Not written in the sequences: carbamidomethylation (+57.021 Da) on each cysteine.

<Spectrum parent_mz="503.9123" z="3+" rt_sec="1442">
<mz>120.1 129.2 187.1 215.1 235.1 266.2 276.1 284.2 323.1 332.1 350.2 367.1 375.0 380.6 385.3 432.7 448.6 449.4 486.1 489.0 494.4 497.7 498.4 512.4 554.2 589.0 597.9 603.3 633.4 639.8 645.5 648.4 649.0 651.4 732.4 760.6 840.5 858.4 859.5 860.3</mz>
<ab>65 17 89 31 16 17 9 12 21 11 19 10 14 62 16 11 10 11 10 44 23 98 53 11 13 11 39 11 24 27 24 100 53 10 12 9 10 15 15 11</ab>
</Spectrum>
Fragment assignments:
y5	645.5
y5++	323.1
y6++ +N(+0.98)	380.6
y7++ +H	449.4
y8++ +P	497.7
y9++ +I	554.2
y10++ +S	597.9
y11++ +T	648.4
b2 +DV	215.1
a2	187.1
Candidates: {"DVTSIPHN(+0.98)GCRPR": "98%"}
Chemical formula: C61H100N22O21S
Matched intensity: 46%
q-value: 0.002
Protein: Small ribosomal subunit protein uS11 (rpsK, A9W4R7)
Protein positions: 112-124
Organism: Methylorubrum extorquens
Neutral mass: 1508.715 Da
Stretches of unproven order: D1-V2, G9-R13

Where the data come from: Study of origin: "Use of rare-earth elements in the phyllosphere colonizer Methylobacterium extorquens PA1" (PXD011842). Taxonomy: Methylorubrum extorquens PA1. The study examines how rare-earth elements such as La3+ regulate methanol dehydrogenases and other proteins in the phyllosphere bacterium Methylobacterium extorquens PA1. Proteomes of bacteria recovered from Arabidopsis thaliana leaves (in planta) were compared with those of bacteria grown on plates, and La3+-regulated proteins were identified in defined media. Sample details: strain: PA1; material: bacterial cells. Proteolytic enzyme: trypsin. The mass spectrometer used was Orbitrap Fusion, with HCD as the fragmentation method. Fragment masses are of low resolution, good to about 0.5 m/z.